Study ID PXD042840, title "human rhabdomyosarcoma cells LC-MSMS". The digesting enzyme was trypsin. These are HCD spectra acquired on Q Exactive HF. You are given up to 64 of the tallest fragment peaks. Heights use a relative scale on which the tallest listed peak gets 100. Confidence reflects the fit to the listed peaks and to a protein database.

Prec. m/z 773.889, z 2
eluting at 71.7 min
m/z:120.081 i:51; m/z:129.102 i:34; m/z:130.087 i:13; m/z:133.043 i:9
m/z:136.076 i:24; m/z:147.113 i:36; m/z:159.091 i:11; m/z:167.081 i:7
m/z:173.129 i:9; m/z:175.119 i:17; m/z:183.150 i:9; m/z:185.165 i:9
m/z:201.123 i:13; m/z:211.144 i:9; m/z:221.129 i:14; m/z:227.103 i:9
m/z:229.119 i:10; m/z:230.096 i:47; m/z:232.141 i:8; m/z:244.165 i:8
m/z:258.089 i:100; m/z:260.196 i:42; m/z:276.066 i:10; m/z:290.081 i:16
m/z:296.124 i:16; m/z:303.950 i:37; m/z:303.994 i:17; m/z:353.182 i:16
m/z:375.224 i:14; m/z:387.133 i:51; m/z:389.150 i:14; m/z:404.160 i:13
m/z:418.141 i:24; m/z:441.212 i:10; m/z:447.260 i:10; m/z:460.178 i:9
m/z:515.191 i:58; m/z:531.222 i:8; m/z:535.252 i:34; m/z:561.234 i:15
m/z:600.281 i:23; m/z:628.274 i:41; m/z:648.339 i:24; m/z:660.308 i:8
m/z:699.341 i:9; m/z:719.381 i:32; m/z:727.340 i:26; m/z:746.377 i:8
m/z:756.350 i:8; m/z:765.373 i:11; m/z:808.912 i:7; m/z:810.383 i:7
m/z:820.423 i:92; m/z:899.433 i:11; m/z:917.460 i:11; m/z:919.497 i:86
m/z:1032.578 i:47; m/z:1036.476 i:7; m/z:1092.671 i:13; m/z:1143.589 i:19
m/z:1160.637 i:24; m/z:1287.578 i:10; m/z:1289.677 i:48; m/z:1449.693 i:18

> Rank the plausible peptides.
{"PC[Carbamidomethyl]EQLVTALC[Carbamidomethyl]DIK": "99%"}

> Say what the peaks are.
129.102 is y1-H2O | 130.087 is y1-NH3 | 133.043 is immonium C(cam) | 147.113 is y1 | 173.129 is internal VT-CO | 201.123 is internal VT | 229.119 is internal DI | 230.096 is a2 | 258.089 is b2 | 260.196 is y2 | 276.066 is internal C[Carbamidomethyl]D | 290.081 is internal C[Carbamidomethyl]E | 375.224 is y3 | 387.133 is b3 | 389.150 is internal LC[Carbamidomethyl]D | 418.141 is internal C[Carbamidomethyl]EQ | 515.191 is b4 | 531.222 is internal C[Carbamidomethyl]EQL | 535.252 is y4 | 600.281 is a5 | 628.274 is b5 | 648.339 is y5 | 719.381 is y6 | 727.340 is b6 | 765.373 is prec-NH3^2 | 810.383 is b7-H2O | 820.423 is y7 | 899.433 is b8 | 919.497 is y8 | 1032.578 is y9 | 1160.637 is y10 | 1287.578 is b11 | 1289.677 is y11 | 1449.693 is y12

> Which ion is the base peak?
The peak at m/z 258.089 is the ion b2, which here means the first 2 residues (PC), charge 1+.

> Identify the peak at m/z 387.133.
Assignment for m/z 387.133: b3, i.e. the first 3 residues (PCE), charge 1+.